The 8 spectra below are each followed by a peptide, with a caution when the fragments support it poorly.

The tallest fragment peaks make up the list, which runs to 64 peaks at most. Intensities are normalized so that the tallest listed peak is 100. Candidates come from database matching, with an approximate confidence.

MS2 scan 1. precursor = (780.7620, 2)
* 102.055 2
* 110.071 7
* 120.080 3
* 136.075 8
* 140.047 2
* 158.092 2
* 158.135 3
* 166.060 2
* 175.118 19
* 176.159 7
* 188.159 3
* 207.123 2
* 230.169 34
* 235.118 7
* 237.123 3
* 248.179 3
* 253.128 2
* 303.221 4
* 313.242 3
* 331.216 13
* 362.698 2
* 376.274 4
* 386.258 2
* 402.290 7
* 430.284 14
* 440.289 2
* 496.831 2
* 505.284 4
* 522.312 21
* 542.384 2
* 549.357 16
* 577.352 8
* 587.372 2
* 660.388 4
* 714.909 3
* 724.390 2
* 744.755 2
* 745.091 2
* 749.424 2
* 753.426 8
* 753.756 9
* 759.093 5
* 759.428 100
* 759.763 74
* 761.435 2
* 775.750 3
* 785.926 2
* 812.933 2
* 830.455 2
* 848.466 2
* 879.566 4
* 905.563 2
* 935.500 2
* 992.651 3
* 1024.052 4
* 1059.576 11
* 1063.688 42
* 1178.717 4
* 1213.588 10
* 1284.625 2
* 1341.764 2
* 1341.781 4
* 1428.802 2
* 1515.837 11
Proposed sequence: unidentified

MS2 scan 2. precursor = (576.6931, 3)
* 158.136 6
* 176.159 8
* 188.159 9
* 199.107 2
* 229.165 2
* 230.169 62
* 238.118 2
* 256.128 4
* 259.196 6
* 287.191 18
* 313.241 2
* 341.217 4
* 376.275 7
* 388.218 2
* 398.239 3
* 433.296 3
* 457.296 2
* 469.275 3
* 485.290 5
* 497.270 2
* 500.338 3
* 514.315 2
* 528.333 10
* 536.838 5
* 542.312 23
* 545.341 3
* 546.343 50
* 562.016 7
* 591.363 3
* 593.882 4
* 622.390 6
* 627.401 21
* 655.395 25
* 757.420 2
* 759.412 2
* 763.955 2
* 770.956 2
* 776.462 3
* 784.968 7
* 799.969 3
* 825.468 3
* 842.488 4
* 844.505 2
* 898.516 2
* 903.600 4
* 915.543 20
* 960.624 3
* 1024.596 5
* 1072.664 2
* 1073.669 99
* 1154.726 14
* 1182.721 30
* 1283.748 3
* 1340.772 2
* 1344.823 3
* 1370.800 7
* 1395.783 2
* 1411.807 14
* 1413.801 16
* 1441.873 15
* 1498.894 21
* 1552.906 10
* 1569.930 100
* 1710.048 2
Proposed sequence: no confident match

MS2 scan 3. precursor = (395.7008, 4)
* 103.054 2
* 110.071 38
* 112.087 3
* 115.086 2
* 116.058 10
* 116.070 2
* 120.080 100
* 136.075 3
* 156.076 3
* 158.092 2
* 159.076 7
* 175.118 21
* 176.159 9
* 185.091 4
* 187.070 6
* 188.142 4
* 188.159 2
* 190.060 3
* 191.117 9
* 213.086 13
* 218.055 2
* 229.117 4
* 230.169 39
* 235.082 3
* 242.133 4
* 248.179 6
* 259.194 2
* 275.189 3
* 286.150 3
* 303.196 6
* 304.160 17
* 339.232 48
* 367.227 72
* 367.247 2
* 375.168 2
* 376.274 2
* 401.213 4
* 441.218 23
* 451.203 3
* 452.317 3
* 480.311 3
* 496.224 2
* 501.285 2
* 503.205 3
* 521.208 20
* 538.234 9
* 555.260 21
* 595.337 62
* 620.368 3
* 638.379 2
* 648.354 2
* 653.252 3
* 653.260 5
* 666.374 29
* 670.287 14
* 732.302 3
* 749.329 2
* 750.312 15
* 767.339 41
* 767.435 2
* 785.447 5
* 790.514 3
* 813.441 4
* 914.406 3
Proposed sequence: [+229.1629]-HIDAFPDNHER (high)
Elemental formula: C66[13C]4H103N20[15N]O21 | Intensity explained: 83% | Protein: Solute carrier family 12 member 9 (NEMVEDRAFT_v1g246035, A7SLI2) | Residues whose order the peaks leave open: none
Fragment matches: 120.080 Imm-F; 367.227 b1+; 595.337 b3+; 339.232 a1+; 767.339 y6+; 230.169 intact tag; 110.071 Imm-H; 666.374 b4+; 441.218 y3+; 175.118 y1+; 555.260 y4+; 304.160 y2+; 750.312 y6-NH3+; 670.287 y5+; 213.086 internal-PD; 538.234 y4-NH3+; 159.076 internal-DA-CO; 187.070 internal-DA; 653.260 y5-NH3+; 785.447 a5+; 813.441 b5+; 229.117 internal-ID; 185.091 internal-PD-CO; 452.317 a2+; 480.311 b2+; 112.087 Imm-R-NH3; 914.406 y7+; 286.150 y2-H2O+; 375.168 y6-H2O++; 638.379 a4+; 158.092 y1-NH3+; 749.329 y6-H2O+

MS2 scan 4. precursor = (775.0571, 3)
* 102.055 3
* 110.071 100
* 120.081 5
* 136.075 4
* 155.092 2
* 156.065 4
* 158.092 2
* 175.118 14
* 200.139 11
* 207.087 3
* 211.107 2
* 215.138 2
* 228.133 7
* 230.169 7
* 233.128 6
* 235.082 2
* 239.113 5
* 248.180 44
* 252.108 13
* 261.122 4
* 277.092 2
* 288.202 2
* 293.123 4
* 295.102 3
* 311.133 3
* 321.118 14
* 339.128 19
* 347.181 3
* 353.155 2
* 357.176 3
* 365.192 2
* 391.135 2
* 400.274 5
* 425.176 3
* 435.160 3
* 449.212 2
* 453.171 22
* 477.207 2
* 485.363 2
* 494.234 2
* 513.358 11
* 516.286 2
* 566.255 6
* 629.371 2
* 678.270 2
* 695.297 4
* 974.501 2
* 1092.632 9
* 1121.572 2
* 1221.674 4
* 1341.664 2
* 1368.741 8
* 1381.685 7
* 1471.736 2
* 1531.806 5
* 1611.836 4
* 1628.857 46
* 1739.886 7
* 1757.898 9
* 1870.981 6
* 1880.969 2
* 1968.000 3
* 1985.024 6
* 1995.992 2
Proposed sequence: unknown

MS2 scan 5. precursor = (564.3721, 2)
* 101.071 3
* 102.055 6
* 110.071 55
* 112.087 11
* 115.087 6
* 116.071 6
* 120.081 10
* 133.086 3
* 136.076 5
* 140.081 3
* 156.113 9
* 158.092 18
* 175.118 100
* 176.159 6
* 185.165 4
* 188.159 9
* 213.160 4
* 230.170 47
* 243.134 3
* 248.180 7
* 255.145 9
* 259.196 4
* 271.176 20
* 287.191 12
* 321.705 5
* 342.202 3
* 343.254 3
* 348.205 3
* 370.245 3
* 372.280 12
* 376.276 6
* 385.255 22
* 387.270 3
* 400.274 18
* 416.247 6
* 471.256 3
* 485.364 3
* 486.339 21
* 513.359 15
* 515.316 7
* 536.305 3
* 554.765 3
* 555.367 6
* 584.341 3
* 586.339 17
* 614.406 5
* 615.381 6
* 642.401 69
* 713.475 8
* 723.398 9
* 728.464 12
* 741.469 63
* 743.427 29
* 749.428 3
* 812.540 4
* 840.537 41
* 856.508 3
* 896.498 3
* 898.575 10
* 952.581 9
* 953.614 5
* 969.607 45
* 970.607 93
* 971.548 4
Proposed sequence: [+229.1629]-GIIEVVLR (high)
Elemental formula: C49[13C]4H95N12[15N]O13 | Intensity explained: 56% | Protein: Nuclear pore complex protein Nup205 (NEMVEDRAFT_v1g137206, A7SXW2) | Residues whose order the peaks leave open: none
Fragment matches: 175.118 y1+; 642.401 b4+; 741.469 b5+; 230.170 intact tag; 840.537 b6+; 486.339 y4+; 271.176 y2-NH3+; 158.092 y1-NH3+; 400.274 b2+; 513.359 b3+; 728.464 y6+; 287.191 b1+; 372.280 a2+; 112.087 Imm-R-NH3; 713.475 a5+; 102.055 Imm-E; 555.367 prec-H2O++; 615.381 y5+; 953.614 b7+; 614.406 a4+; 259.196 a1+; 812.540 a6+; 185.165 internal-VL-CO; 213.160 internal-VL; 370.245 y3-NH3+; 342.202 internal-IEV; 243.134 internal-IE; 387.270 y3+; 485.364 a3+

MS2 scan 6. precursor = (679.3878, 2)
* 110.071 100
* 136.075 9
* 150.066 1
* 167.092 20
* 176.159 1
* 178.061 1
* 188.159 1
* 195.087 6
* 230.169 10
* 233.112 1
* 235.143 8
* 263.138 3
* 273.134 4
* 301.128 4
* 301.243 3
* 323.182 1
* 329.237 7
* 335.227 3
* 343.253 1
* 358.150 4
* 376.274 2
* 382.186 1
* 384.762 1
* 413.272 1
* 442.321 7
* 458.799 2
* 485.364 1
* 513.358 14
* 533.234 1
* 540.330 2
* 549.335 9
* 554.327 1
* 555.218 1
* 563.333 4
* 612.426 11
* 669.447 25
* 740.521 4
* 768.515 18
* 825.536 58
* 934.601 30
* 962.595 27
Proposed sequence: no peptide assigned

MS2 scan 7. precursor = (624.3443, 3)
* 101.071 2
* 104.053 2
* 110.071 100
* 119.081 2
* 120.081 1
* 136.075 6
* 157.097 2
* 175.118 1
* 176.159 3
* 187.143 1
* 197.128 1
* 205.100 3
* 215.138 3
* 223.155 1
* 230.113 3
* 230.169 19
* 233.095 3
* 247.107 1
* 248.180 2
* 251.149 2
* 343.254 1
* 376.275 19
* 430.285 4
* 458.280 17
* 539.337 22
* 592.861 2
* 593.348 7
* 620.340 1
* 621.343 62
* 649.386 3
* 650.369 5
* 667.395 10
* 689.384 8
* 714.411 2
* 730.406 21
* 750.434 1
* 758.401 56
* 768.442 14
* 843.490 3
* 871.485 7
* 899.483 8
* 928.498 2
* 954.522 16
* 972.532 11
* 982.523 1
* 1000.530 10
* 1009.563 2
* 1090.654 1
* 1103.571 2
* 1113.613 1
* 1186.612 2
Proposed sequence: [+229.1629]-DLYHITMTQYK[+229.1629] (high)
Elemental formula: C80[13C]8H137N17[15N]2O23S | Intensity explained: 93% | Residues whose order the peaks leave open: D1-L2
Fragment matches: 110.071 Imm-H; 621.343 b3+; 758.401 b4+; 539.337 y2+; 730.406 a4+; 376.275 y1+; 230.169 intact tag; 458.280 b2+; 954.522 b6-H2O+; 768.442 y4+; 972.532 b6+; 1000.530 y6+; 667.395 y3+; 899.483 y5+; 593.348 a3+; 871.485 b5+; 136.075 Imm-Y; 650.369 y3-NH3+; 430.285 a2+; 205.100 internal-TM-CO; 233.095 internal-TM; 843.490 a5+; 230.113 internal-TQ; 649.386 y3-H2O+; 215.138 internal-IT; 104.053 Imm-M; 1103.571 b7+; 101.071 Imm-Q; 251.149 internal-HI; 1186.612 b8-H2O+; 197.128 internal-IT-H2O; 1113.613 y7+; 982.523 y6-H2O+; 223.155 internal-HI-CO; 187.143 internal-IT-CO; 750.434 y4-H2O+

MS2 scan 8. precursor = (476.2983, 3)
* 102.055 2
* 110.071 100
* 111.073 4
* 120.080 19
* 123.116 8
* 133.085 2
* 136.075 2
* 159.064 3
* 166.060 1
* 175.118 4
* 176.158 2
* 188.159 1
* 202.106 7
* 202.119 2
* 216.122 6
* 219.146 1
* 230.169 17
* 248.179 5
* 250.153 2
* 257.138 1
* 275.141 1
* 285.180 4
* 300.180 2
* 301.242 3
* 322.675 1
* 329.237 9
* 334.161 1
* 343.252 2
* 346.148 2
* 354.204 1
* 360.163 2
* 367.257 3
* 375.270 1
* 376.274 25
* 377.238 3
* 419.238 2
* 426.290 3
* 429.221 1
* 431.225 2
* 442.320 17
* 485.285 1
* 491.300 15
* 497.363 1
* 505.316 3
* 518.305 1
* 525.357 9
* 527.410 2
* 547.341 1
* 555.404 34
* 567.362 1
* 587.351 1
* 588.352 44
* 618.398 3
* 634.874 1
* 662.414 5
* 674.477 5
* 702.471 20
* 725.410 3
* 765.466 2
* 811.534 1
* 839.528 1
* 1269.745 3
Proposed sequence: [+229.1629]-VLLFHPDK[+229.1629] (high)
Elemental formula: C63[13C]8H113N13[15N]2O15 | Intensity explained: 74% | Protein: JmjC domain-containing protein (NEMVEDRAFT_v1g231221, A7SZQ5) | Residues whose order the peaks leave open: none
Fragment matches: 110.071 Imm-H; 588.352 y3+; 555.404 b3+; 376.274 y1+; 702.471 b4+; 120.080 Imm-F; 442.320 b2+; 230.169 intact tag; 491.300 y2+; 329.237 b1+; 674.477 a4+; 111.073 Imm-H M+1; 301.242 a1+; 725.410 y4+; 527.410 a3+; 839.528 b5+; 811.534 a5+; 354.204 y4-H2O++

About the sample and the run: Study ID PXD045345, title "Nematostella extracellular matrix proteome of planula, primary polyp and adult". The specimen is from Nematostella vectensis. The study defines the extracellular matrix proteome (matrisome) of the sea anemone Nematostella vectensis and how it changes across life stages. Decellularized mesoglea from planula larvae (3 dpf), primary polyps (10 dpf) and adults was analysed in biological triplicates by TMT9plex quantitative proteomics with high pH fractionation. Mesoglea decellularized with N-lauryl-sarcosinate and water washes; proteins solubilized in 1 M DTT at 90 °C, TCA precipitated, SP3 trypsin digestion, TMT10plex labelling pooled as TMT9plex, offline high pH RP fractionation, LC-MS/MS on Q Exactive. Proteins were cut into peptides with trypsin. Acquisition was done on Q Exactive.